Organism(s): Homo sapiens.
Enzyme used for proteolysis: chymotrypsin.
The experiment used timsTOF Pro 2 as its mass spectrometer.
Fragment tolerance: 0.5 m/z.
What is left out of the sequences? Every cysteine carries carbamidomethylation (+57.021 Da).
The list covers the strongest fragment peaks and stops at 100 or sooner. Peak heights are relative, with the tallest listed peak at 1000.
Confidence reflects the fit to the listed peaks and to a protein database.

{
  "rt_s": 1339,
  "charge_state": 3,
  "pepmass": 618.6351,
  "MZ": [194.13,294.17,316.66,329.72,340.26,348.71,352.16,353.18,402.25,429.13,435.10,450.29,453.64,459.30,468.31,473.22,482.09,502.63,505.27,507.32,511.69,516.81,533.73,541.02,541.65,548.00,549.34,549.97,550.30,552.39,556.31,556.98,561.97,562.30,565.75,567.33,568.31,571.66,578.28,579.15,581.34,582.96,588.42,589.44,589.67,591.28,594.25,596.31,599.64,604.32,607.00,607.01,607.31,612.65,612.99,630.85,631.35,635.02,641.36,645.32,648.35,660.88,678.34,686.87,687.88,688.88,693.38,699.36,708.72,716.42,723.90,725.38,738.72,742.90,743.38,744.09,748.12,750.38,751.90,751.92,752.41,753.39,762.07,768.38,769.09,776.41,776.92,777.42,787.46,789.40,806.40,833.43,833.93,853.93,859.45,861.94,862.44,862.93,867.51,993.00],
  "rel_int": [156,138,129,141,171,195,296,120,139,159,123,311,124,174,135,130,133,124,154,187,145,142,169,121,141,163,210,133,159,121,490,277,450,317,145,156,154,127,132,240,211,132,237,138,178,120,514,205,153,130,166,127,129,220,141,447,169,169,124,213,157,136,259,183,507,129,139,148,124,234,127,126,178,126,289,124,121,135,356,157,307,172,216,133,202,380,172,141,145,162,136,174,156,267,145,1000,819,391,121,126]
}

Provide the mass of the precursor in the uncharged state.
The m/z less the proton mass (1.00728), all multiplied by 3, is 1852.883 Da.

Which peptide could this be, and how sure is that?
MGYQNVEDEAETKKVL
Assignment confidence: 0.99
Other possibilities: none close

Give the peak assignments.
352.16: b3, 459.30: y8²⁺ or y12³⁺, 516.81: y9²⁺, 533.73: b9²⁺, 556.31: y14³⁺, 581.34: y10²⁺, 588.42: y5, 594.25: b5, 630.85: y11²⁺, 687.88: y12²⁺, 693.38: b6, 751.90: y13²⁺, 833.43: y14²⁺, 861.94: y15²⁺ or b15²⁺

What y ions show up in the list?
y5, y9, y10, y11, y12, y13 and y14.

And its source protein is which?
Paralemmin-1 (PALM, O75781), residues 303 to 318.